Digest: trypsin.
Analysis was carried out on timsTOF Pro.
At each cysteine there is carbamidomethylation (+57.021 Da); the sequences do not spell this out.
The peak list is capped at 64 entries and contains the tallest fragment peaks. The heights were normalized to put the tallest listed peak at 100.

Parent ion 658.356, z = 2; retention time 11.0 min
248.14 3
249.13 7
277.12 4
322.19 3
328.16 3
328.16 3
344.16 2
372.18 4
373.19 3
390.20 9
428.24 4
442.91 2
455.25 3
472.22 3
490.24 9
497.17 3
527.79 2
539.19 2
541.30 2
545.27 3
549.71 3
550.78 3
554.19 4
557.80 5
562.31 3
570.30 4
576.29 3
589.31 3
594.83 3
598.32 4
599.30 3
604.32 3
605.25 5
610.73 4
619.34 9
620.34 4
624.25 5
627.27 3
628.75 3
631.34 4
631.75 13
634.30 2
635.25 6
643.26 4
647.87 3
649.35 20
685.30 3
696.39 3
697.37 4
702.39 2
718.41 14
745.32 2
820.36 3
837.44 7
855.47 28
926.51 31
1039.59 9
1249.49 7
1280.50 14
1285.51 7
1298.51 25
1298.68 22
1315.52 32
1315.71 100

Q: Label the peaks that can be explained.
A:
249.13 → a2
277.12 → b2
322.19 → internal LAH
390.20 → b3
428.24 → y7++
455.25 → b8-NH3++
576.29 → b10-H2O++
619.34 → y5
649.35 → precursor-H2O++
697.37 → b6
718.41 → y6
855.47 → y7
926.51 → b8
1039.59 → y9
1315.71 → precursor

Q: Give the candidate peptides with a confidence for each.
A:
1. EFLAHVKTNEK - very strong, 99%

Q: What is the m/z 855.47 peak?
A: m/z 855.47: y7, the last 7 residues (HVKTNEK), charge 1+.